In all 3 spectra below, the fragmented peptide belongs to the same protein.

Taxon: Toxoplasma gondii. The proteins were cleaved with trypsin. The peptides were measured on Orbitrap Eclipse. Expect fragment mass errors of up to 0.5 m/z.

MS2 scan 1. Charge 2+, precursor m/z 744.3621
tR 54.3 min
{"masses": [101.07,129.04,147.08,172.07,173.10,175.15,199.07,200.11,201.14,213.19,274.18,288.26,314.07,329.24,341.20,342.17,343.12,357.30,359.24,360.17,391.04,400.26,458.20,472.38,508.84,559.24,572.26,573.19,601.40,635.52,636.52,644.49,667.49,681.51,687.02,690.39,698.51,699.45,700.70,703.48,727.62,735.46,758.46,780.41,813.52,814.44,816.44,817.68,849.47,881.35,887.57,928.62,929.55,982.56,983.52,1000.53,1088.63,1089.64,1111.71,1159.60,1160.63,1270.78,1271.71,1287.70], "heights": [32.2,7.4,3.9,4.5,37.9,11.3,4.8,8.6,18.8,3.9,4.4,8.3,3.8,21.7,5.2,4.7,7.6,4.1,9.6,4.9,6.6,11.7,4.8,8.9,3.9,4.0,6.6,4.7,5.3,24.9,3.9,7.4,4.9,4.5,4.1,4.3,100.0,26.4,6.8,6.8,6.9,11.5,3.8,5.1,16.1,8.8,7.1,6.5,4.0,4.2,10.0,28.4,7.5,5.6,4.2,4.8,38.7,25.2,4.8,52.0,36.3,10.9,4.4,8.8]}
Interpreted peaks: 173.10 (a2) | 175.15 (y1) | 201.14 (b2) | 288.26 (y2) | 329.24 (b3) | 359.24 (y3) | 400.26 (b4) | 472.38 (y4) | 601.40 (y5) | 635.52 (y11-18^2) | 644.49 (y11^2) | 681.51 (y6-17) | 698.51 (y6) | 699.45 (y6+i) | 735.46 (prec-18^2) | 813.52 (y7) | 814.44 (y7+i) | 887.57 (b8) | 928.62 (y8) | 929.55 (y8+i) | 1088.63 (y9) | 1089.64 (y9+i) | 1159.60 (y10) | 1160.63 (y10+i) | 1287.70 (y11)
Best match: SLQAC(cam)DDPELALR
Posterior probability: 99%

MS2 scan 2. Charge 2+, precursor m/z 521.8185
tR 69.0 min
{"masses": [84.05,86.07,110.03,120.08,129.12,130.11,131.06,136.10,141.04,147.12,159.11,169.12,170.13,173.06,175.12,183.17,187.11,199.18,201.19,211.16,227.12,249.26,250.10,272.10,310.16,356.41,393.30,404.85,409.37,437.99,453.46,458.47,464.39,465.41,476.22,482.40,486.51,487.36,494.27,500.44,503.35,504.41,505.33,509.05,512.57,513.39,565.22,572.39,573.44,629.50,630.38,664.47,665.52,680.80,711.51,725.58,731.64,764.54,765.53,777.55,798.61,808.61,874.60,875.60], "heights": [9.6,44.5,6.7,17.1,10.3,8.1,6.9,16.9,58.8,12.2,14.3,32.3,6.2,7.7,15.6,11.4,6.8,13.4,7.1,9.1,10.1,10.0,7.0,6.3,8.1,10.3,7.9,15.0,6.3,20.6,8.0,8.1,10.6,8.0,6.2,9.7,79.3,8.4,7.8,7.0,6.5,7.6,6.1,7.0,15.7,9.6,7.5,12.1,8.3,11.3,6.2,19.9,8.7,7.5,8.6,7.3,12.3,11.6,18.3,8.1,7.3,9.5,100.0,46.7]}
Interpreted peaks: 86.07 (immonium L/I) | 120.08 (immonium F) | 129.12 (y1-18) | 141.04 (a2) | 147.12 (y1) | 169.12 (b2) | 393.30 (y3) | 437.99 (y8^2) | 464.39 (y4) | 486.51 (y9^2) | 664.47 (y6) | 665.52 (y6+i) | 777.55 (y7) | 874.60 (y8) | 875.60 (y8+i)
Best match: APPISLAFVK
Posterior probability: 99%

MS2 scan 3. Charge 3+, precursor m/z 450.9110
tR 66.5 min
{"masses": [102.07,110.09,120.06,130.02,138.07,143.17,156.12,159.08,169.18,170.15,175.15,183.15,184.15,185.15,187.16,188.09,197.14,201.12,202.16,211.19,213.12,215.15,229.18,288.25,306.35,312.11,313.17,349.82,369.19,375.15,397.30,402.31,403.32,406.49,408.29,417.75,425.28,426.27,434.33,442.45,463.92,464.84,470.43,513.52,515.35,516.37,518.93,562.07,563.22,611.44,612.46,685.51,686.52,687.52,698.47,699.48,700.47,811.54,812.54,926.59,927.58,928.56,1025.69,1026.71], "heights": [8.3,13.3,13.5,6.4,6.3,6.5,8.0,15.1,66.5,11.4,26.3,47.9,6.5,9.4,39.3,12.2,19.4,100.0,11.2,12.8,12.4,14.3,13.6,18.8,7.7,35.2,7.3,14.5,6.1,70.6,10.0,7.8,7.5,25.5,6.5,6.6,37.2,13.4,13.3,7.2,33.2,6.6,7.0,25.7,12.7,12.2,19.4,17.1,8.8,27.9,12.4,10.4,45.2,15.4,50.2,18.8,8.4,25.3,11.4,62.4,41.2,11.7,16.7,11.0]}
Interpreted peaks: 102.07 (a1) | 110.09 (immonium H) | 159.08 (immonium W) | 175.15 (y1) | 201.12 (a2) | 211.19 (b2-18) | 229.18 (b2) | 288.25 (y2) | 306.35 (y4^2) | 349.82 (y5^2) | 375.15 (y9^3) | 397.30 (a4 or y6-18^2) | 406.49 (y6^2) | 425.28 (b4 or y3) | 463.92 (b8^2 or y7^2) | 513.52 (y8^2) | 562.07 (y9^2) | 611.44 (y4) | 612.46 (y4+i) | 698.47 (y5) | 699.48 (y5+i) | 811.54 (y6) | 812.54 (y6+i) | 926.59 (y7) | 927.58 (y7+i) | 1025.69 (y8) | 1026.71 (y8+i)
Best match: EVPVDLSWHIR
Posterior probability: 99%

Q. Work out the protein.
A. O-acyltransferase WSD1 C-terminal domain-containing protein (TGME49_255980, S8GBI9).

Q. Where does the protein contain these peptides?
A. EVPVDLSWHIR (190-200), APPISLAFVK (431-440), SLQACDDPELALR (496-508).

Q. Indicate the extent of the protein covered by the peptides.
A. 5% (34 of 670 residues).